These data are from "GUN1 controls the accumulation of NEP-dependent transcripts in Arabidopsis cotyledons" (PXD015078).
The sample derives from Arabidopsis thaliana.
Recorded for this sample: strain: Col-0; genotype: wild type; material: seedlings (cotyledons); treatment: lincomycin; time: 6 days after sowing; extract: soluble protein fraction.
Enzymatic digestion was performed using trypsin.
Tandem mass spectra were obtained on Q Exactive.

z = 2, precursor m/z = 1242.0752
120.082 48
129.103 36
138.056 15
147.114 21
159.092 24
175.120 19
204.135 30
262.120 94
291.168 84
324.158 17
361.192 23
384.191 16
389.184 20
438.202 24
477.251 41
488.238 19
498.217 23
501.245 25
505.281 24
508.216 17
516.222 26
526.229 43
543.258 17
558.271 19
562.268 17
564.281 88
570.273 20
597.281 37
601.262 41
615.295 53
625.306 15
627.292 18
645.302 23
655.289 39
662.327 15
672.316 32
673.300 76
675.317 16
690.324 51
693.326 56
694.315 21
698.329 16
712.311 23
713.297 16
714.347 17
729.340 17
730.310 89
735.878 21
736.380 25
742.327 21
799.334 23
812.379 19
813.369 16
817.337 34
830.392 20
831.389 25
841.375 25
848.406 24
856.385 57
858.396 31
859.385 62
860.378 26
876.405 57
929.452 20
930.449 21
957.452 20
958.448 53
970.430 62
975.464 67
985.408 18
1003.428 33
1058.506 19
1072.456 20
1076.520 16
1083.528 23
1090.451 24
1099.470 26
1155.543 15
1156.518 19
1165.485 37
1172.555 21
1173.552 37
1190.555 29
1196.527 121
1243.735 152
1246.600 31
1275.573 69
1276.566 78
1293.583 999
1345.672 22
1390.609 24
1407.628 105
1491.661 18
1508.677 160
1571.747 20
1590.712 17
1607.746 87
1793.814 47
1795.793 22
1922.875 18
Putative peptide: FNVGGSGAWVTNPPENYESWSGK (0.99)
Elemental formula: C112H155N29O36
Calculated mass: 2482.1190 Da
Explained intensity: 71%
Cleavages seen: 18 of 22
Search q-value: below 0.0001
Annotated peaks: 120.082 (Imm-F) | 129.103 (y1-H2O) | 147.114 (y1) | 159.092 (Imm-W) | 204.135 (y2) | 262.120 (b2) | 291.168 (y3) | 324.158 (internal PPE) | 361.192 (b3) | 438.202 (internal NPPE) | 477.251 (y4) | 501.245 (internal WVTN) | 562.268 (b6) | 564.281 (y5) | 601.262 (internal PPENY) | 662.327 (a8) | 672.316 (b8-H2O) | 673.300 (b8-NH3) | 675.317 (y6-H2O) | 690.324 (b8) | 693.326 (y6) | 730.310 (internal PPENYE) | 848.406 (a9) | 856.385 (y7) | 858.396 (b9-H2O) | 859.385 (b9-NH3) | 876.405 (b9) | 957.452 (b10-H2O) | 958.448 (b10-NH3) | 970.430 (y8) | 975.464 (b10) | 1058.506 (b11-H2O) | 1076.520 (b11) | 1099.470 (y9) | 1172.555 (b12-H2O) | 1173.552 (b12-NH3) | 1190.555 (b12) | 1196.527 (y10) | 1275.573 (y11-H2O) | 1276.566 (y11-NH3) | 1293.583 (y11) | 1390.609 (y12-NH3) | 1407.628 (y12) | 1491.661 (y13-NH3) | 1508.677 (y13) | 1590.712 (y14-NH3) | 1607.746 (y14) | 1793.814 (y15)